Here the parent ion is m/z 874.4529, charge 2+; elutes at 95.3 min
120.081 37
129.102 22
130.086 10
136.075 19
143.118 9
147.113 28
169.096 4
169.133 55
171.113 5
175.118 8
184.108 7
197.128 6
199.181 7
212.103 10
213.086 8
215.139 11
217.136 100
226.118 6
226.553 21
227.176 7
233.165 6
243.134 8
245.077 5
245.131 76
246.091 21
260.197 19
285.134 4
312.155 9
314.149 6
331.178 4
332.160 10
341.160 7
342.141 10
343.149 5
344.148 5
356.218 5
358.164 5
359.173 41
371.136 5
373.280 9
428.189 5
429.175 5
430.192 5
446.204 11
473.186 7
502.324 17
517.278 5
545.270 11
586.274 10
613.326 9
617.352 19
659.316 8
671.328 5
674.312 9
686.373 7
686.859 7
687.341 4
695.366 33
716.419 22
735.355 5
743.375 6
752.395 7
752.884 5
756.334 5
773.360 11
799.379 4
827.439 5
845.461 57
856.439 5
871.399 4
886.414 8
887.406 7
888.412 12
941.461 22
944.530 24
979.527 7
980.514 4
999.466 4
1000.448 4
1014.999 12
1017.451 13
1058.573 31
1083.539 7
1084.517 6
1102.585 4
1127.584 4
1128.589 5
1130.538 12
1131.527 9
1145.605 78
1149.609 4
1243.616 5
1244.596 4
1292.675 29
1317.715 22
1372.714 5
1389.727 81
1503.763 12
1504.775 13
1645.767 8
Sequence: LMNPFSNVEVDEIIK
Conf.: 99%
Elemental formula: C78H126N18O25S
Protein: Uncharacterized protein (Ferpe_0214, H9UA22)
Observed mass: 1746.891 Da
Residues the ladder does not order: L1-M2
Peak assignments:
120.081 imm. F
129.102 y1-H2O
130.086 y1-NH3
147.113 y1
184.108 NP-CO internal
199.181 II-CO internal
212.103 NP internal
215.139 EI-CO internal
217.136 a2
227.176 II internal
243.134 EI internal
245.077 DE internal
245.131 b2
246.091 MN internal
260.197 y2
314.149 PFS-H2O internal
331.178 a3
332.160 PFS internal
341.160 b3-H2O
344.148 EVD internal
356.218 EII internal
358.164 DEI internal
359.173 b3
373.280 y3
430.192 SNVE internal
446.204 NPFS internal
473.186 EVDE internal
502.324 y4
545.270 PFSNV internal
586.274 b5-NH3
617.352 y5
674.312 PFSNVE internal
686.859 y12-NH3 2+
695.366 y12 2+
716.419 y6
743.375 y13-H2O 2+
752.395 y13 2+
845.461 y7
886.414 b8-NH3
944.530 y8
1058.573 y9
1127.584 y10-H2O
1128.589 y10-H2O iso1
1145.605 y10
1292.675 y11
1389.727 y12
1503.763 y13
1504.775 y13 iso1

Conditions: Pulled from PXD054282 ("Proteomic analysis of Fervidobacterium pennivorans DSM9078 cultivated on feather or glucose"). In terms of species, the sample is from Fervidobacterium pennivorans DSM 9078. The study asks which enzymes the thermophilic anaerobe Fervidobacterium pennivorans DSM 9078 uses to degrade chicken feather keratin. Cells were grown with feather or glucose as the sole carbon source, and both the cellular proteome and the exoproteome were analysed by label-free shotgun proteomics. The sample: strain: DSM 9078; genome: CP003260. The digest was prepared with trypsin. The instrument was Orbitrap Exploris 480.